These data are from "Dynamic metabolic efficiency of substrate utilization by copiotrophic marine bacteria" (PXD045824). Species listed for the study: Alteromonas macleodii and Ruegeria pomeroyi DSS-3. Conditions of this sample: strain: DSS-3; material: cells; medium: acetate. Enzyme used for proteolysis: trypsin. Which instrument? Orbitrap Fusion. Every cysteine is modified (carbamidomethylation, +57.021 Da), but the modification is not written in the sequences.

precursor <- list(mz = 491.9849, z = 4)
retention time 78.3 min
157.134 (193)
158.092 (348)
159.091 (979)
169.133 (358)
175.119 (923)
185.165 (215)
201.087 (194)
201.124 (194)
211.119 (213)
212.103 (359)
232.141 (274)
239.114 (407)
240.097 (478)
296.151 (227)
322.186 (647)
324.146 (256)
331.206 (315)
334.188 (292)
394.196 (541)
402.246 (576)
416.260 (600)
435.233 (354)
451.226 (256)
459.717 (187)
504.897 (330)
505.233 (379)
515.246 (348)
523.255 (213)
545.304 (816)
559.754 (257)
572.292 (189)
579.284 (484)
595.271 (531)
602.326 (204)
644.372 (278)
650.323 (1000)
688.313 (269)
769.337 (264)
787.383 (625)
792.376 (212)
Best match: QQPVHWAAEMHAQEFR (confident, 99%)
Molecular formula: C87H125N27O24S | Monoisotopic mass: 1963.9111 Da | Mass error: -0.3 ppm | Share of listed intensity explained: 67% | Bond coverage: 11 of 15 | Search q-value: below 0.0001 | Source protein: Oligopeptide/dipeptide ABC transporter, periplasmic substrate-binding protein (SPO1659, Q5LSV7) | Protein positions: 61-76 | Taxon: Ruegeria pomeroyi | Neutral mass: 1963.910 Da
Marked peaks: y1-NH3 at 158.092; immonium W at 159.091; y1 at 175.119; AE internal at 201.087; b2-H2O at 239.114; b2-NH3 at 240.097; HW-CO internal at 296.151; y2 at 322.186; HW internal at 324.146; PVH internal at 334.188; y6 2+ at 394.196; b4-H2O at 435.233; y3 at 451.226; y7 2+ at 459.717; y12 3+ at 504.897; y12 3+ iso1 at 505.233; b9-H2O 2+ at 515.246; y9 2+ at 559.754; b5-H2O at 572.292; y4 at 579.284; y10 2+ at 595.271; y5 at 650.323; y11 2+ at 688.313; y6 at 787.383